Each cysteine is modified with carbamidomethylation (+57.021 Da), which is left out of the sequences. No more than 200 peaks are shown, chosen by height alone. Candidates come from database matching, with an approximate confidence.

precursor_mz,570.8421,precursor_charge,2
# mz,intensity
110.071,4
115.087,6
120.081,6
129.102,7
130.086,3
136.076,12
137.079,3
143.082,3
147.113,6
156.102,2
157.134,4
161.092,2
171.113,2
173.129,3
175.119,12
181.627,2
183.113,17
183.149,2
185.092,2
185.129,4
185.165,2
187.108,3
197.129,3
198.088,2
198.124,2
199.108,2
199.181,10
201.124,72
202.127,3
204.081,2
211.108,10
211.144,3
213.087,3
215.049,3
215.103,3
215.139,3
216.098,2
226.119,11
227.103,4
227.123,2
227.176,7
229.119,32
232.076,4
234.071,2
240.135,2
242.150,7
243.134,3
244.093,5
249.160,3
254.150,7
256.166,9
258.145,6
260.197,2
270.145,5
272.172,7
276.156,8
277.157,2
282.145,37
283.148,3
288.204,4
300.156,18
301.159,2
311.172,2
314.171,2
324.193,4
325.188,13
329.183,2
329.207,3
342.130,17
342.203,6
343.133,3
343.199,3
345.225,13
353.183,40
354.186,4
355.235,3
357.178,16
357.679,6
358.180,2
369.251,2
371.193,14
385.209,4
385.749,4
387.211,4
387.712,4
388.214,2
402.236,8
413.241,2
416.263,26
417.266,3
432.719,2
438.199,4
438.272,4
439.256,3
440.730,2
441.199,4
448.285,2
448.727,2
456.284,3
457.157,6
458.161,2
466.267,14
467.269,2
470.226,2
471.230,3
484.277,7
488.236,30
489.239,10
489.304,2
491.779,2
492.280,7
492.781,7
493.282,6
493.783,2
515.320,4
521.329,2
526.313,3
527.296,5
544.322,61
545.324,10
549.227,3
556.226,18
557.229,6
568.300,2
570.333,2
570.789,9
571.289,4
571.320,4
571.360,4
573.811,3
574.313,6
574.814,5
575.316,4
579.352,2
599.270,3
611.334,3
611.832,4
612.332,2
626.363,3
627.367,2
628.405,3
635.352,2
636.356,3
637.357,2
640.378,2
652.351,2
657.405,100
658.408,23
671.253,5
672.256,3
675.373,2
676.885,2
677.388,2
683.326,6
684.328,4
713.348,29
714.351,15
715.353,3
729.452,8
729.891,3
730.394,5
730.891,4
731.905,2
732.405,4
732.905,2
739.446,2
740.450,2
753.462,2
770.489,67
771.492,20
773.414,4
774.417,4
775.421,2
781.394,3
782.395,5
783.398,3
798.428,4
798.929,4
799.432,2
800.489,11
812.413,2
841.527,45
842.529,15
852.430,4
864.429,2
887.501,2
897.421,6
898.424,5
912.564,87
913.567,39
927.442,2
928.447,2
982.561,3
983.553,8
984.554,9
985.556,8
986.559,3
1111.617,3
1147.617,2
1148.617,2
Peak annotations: 175.119 y1; 288.204 y2; 345.225 y3; 416.263 y4; 544.322 y5; 657.405 y6; 329.207 y6^2+; 770.489 y7; 385.749 y7^2+; 841.527 y8; 912.564 y9; 229.119 b2; 300.156 b3; 371.193 b4; 484.277 b5; 527.296 y5-NH3; 640.378 y6-NH3; 753.462 y7-NH3; 211.108 b2-H2O; 282.145 b3-H2O; 353.183 b4-H2O; 466.267 b5-H2O; 579.352 b6-H2O; 201.124 a2; 343.199 a4; 456.284 a5; 115.087 internal-AA-CO; 143.082 internal-AA; 157.134 internal-AL-CO; 171.113 internal-VA; 185.129 internal-AL; 199.181 internal-LL-CO; 227.176 internal-LL; 242.150 internal-LQ; 256.166 internal-AAL; 355.235 internal-LLQ; 369.251 internal-AALL; 202.127 a2 iso1; 283.148 b3-H2O iso1; 301.159 b3 iso1; 354.186 b4-H2O iso1; 417.266 y4 iso1; 467.269 b5-H2O iso1; 545.324 y5 iso1; 658.408 y6 iso1; 771.492 y7 iso1; 842.529 y8 iso1; 913.567 y9 iso1
Call: EVAALLQAGIR
Posterior probability: 0.99
PTMs: none | Precursor mass error: +3.0 ppm | Share of listed intensity explained: 56% | Bond coverage: 9 of 10 | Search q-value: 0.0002

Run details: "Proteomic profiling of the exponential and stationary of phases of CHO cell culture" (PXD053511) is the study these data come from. Organism of origin: Cricetulus griseus. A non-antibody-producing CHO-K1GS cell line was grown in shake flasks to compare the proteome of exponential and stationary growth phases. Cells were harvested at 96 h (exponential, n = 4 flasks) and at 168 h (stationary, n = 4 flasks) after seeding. Sample details: strain: CHO-K1GS (non-antibody producing); material: cell pellet; medium: CD FortiCHO with 4 mM L-glutamine; treatment: cycloheximide before harvest; dose: 100 µg/ml for 5 min; time: 96 h (exponential phase). Peptides were generated by digestion with trypsin. Instrument: Orbitrap Eclipse, HCD.